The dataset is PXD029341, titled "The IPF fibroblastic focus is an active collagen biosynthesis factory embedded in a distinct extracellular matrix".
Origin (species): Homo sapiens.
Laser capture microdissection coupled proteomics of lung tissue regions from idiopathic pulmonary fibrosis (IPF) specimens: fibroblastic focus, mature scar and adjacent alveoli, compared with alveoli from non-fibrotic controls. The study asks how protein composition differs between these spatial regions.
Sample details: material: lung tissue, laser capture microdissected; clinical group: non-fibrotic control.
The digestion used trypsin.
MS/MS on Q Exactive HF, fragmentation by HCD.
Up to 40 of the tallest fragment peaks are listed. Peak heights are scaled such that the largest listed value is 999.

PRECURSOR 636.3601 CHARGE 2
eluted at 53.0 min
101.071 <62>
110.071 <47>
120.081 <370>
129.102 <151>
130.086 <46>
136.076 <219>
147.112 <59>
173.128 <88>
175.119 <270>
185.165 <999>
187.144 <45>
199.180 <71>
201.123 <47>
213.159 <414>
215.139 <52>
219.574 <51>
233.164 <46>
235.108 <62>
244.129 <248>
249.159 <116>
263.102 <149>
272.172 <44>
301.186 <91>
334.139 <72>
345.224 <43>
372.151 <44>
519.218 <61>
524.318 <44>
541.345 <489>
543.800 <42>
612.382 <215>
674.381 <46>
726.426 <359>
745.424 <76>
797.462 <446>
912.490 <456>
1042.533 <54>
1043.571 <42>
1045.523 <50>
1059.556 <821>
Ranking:
  VIFDANAPVAVR, probability 99%
Modified residues: none
Formula: C58H94N16O16
Precursor mass error: +1.8 ppm
Protein: Thyroglobulin (TG, P01266)
Residues: 1579-1590
Organism: Homo sapiens
Precursor neutral mass: 1270.706 Da
Order not shown by the fragments: V1-I2, P8-V9, A10-V11
Fragment annotation: y1 at 175.119, y3 at 345.224, y5 at 541.345, y6 at 612.382, y7 at 726.426, y8 at 797.462, y9 at 912.490, y10 at 1059.556, b2 at 213.159, y5-NH3 at 524.318, y10-NH3 at 1042.533, a2 at 185.165, internal FD-CO at 235.108, internal FD at 263.102, internal FDA at 334.139, internal DANA at 372.151, imm F at 120.081